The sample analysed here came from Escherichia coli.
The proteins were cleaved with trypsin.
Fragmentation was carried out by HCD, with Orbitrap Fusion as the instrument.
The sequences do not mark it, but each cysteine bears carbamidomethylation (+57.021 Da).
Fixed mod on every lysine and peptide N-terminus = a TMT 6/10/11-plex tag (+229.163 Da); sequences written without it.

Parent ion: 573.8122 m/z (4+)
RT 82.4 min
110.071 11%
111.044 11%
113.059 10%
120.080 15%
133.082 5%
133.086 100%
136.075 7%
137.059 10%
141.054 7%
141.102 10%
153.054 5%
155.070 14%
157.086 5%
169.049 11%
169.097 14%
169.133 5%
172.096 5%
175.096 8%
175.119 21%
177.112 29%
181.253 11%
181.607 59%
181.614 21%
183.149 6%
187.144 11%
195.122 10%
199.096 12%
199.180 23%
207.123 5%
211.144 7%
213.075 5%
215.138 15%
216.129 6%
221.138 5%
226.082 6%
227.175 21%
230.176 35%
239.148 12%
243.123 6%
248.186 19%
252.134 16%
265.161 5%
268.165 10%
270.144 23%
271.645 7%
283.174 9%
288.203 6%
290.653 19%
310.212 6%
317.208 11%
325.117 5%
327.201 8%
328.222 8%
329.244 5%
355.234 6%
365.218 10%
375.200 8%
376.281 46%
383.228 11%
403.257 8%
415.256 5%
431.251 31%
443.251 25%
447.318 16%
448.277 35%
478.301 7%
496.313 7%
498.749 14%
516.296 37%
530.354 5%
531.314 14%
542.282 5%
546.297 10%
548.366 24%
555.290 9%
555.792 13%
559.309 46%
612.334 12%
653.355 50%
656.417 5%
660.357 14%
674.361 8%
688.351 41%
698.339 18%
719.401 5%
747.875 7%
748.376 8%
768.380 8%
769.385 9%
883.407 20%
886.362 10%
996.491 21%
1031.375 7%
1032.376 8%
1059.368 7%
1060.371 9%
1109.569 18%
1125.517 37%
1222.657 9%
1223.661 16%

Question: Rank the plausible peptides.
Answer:
* SNQEPATILLIDDHPMLR, confident

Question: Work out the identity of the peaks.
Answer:
175.119: y1
288.203: y2
516.296: y4
653.355: y5
768.380: y6
883.407: y7
996.491: y8
498.749: y8^2
1109.569: y9
555.290: y9^2
1222.657: y10
688.351: b4
252.134: int(PAT-H2O)
270.144: int(PAT)
310.212: int(TIL-H2O)
328.222: int(TIL)
383.228: int(PATI)
496.313: int(PATIL)
110.071: immonium H

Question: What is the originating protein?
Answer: Nitrate/nitrite response regulator protein NarL (narL, P0AF30), residues 2 to 19.

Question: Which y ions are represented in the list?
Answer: y1, y2, y4, y5, y6, y7, y8, y9 and y10.